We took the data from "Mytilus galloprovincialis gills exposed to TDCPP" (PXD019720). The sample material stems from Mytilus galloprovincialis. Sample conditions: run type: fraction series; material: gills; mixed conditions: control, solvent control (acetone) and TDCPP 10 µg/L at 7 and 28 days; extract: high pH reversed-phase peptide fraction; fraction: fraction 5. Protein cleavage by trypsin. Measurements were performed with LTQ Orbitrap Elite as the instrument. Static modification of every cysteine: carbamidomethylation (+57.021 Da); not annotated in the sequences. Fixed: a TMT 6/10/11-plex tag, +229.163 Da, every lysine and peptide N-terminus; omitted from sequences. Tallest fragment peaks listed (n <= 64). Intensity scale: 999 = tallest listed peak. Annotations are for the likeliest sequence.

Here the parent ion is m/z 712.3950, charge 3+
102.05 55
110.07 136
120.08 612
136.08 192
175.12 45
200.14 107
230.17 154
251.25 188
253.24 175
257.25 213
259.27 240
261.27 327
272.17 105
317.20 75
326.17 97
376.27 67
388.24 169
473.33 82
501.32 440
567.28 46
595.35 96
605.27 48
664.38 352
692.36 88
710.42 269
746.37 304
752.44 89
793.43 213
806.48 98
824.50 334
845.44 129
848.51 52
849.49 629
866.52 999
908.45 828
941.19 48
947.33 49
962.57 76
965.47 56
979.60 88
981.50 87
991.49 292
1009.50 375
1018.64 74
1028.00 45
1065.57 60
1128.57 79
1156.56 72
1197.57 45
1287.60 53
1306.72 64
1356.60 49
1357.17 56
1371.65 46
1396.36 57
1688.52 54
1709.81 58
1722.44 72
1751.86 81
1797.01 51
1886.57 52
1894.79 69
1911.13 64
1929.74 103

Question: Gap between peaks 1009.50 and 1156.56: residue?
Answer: The step is 147.06; phenylalanine (F) has residue mass 147.07 and matches it.

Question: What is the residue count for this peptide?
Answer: A total of 16 residues.

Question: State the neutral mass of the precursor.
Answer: 2134.163 Da, calculated as (m/z − 1.00728) × 3.

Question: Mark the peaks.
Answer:
175.12	y1
272.17	y2
866.52	y7
979.60	y8
317.20	b1
388.24	b2
501.32	b3
664.38	b4
793.43	b5
908.45	b6
1009.50	b7
1156.56	b8
752.44	y6-NH3
848.51	y7-H2O
849.49	y7-NH3
962.57	y8-NH3
991.49	b7-H2O
473.33	a3
981.50	a7
1128.57	a8
326.17	internal-PEV
595.35	internal-PEVIR
102.05	E immonium
120.08	F immonium
136.08	Y immonium
230.17	intact tag

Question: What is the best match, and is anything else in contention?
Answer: SALYEDTFIPEVIRPR, probability 99%

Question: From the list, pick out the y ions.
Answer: y1, y2, y7 and y8.